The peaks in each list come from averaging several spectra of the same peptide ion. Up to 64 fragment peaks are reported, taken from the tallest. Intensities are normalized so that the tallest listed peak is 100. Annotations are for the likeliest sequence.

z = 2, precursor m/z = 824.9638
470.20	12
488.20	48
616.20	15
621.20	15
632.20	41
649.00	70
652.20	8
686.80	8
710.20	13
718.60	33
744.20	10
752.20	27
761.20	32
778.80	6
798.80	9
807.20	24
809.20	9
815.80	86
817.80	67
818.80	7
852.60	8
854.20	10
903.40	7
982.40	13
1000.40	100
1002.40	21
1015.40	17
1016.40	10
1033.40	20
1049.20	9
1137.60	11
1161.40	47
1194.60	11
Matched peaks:
470.20: y4-H2O
488.20: y4
616.20: y5
621.20: a7
632.20: b7-NH3
649.00: b7
718.60: y14++
815.80: precursor-H2O++
982.40: y9-H2O
1000.40: y9
1015.40: b11-H2O
1033.40: b11
1137.60: y10
1161.40: b12
1194.60: y11
Rank 1: VLGNAGHPSSLKPIMK
Confidence in the match: confident
PTMs: none
Theoretical neutral mass: 1647.9130 Da
Explained intensity: 65%
Cleavages seen: 6 of 15
Order taken from the database: V1-L2, G3-A5, P8-L11, P13-K16

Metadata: The origin of the sample is Danio rerio. Fragmented using CID. Fragments were measured at unit resolution, so match them within 0.5 m/z.